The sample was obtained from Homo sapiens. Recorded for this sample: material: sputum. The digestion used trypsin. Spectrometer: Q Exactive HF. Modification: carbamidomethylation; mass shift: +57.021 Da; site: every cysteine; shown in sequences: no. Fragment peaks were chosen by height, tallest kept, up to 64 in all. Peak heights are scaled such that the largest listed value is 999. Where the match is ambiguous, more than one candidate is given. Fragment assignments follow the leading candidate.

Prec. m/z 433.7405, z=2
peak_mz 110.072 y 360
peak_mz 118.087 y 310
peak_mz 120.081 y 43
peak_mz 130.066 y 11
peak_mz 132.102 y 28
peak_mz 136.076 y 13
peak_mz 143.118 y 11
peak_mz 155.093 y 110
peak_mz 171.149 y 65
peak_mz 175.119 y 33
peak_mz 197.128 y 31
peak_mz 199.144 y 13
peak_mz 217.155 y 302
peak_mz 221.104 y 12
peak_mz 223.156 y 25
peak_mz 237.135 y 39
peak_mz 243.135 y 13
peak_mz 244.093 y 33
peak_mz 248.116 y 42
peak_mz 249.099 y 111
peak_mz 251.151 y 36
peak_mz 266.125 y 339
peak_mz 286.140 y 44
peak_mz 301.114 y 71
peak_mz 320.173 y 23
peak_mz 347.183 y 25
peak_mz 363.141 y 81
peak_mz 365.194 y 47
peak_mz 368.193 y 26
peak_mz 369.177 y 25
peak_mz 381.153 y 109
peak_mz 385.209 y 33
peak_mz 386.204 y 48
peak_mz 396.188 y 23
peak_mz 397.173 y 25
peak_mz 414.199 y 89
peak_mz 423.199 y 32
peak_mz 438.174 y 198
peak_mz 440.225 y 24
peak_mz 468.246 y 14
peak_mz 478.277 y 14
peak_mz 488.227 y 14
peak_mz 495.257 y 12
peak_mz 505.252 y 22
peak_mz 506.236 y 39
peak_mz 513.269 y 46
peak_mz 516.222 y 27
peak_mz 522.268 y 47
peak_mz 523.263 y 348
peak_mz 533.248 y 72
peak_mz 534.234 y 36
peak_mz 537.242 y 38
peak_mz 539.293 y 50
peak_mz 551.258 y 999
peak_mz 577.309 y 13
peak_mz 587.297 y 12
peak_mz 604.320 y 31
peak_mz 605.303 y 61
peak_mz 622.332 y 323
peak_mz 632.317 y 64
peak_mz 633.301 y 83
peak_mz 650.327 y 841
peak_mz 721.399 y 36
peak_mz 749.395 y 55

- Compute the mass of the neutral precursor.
  The m/z less the proton mass (1.00728), all multiplied by 2, is 865.466 Da.

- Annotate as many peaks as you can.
  118.087,y1 +V
217.155,y2 +V
266.125,b2 +HQ
381.153,b3 +D
438.174,b4 +G
551.258,b5 +L
650.327,b6 +V
749.395,b7 +V
199.144,y2-H2O
248.116,b2-H2O
249.099,b2-NH3
363.141,b3-H2O
533.248,b5-H2O
534.234,b5-NH3
632.317,b6-H2O
633.301,b6-NH3
523.263,a5
622.332,a6
721.399,a7
244.093,internal QD
286.140,internal DGL
301.114,internal QDG
385.209,internal DGLV
414.199,internal QDGL
110.072,H immonium

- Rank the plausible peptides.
  HQDGLVVV
How sure: secure, 99%

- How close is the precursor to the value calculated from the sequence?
  Theoretical m/z 433.7402; mass error +0.8 ppm.

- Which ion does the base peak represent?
  m/z 551.258 is b5: the first 5 residues (HQDGL), charge 1+.

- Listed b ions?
  b2, b3, b4, b5, b6 and b7.